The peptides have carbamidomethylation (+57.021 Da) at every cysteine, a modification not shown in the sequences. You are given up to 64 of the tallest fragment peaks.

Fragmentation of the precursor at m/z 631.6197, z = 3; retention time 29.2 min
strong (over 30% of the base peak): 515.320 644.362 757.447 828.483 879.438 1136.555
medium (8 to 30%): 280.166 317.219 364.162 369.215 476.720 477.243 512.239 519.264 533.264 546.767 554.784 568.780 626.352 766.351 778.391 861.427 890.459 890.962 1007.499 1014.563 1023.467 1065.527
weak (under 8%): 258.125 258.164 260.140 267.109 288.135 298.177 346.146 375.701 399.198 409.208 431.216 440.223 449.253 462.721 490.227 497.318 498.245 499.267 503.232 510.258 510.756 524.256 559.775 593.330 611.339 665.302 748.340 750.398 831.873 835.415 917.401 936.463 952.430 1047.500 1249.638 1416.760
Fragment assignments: y3 +HDK at 399.20, y7 at 917.40, y14^2+ at 831.87, b3 +VMD at 346.15
Peptide: VMDLMGDTLCCVVHDK (probable)
Chemical formula: C77H129N21O26S4
Error: +3.8 ppm
Cleavages seen: 4 of 15
Protein: Calcineurin-like phosphoesterase domain-containing protein (MXAN_4186, Q1D4R2)
Protein positions: 122-137
Observed mass: 1891.837 Da
Further peaks fit a co-eluting peptide: LPEHPGFTWAIEPTVAK/3 at m/z 631.67, with y3 at 317.22, b4 at 477.24, y5 at 515.32, y6 at 644.36, y7 at 757.45, b7 at 778.39, y8 at 828.48, b8 at 879.44, y9 at 1014.56, b10 at 1136.56, b11 at 1249.64, y13 at 1416.76

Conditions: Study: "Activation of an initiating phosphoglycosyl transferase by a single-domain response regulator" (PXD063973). The material is from Myxococcus xanthus DK 1622. Experimental condition: strain: DK1622 background; material: cells. The digest was prepared with trypsin. The instrument in this experiment was Orbitrap Exploris 480; ions were fragmented by HCD.